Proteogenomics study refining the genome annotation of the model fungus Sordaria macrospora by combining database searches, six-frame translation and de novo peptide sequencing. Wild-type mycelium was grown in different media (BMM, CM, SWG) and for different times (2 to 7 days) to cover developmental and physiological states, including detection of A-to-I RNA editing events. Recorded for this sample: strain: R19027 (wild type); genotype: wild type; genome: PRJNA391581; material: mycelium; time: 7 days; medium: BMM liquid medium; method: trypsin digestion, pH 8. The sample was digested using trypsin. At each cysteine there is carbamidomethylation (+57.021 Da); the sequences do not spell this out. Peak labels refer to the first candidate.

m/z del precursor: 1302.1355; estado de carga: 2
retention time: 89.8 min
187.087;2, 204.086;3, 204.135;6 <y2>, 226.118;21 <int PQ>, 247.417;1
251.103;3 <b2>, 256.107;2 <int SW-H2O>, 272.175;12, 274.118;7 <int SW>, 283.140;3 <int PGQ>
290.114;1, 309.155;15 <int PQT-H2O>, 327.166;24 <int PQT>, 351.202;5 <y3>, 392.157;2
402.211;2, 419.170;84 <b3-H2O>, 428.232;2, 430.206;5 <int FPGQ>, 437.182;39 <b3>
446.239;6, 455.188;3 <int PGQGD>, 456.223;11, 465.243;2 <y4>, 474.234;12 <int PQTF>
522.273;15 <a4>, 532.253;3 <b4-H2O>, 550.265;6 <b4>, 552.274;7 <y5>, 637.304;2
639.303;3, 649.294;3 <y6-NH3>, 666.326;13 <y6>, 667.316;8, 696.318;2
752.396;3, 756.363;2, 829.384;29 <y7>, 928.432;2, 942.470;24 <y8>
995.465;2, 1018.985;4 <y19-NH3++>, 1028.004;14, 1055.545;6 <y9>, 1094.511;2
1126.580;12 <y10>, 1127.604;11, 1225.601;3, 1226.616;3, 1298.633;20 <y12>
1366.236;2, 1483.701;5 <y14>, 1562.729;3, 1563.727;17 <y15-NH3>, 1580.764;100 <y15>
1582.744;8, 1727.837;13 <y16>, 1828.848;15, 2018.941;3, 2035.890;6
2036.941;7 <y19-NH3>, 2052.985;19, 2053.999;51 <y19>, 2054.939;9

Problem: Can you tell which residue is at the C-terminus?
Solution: Lysine [K].

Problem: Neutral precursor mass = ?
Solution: Using (m/z − 1.00728) × 2, the mass is 2602.256 Da.

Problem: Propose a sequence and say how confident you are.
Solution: YSWIPQTFPGQGDALLYNSNFGK
Match probability: 0.99

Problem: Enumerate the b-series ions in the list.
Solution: b2, b3 and b4.

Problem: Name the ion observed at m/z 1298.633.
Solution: m/z 1298.633 = y12; the last 12 residues (GDALLYNSNFGK), charge 1+.

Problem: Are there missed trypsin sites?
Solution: Missed sites: 0.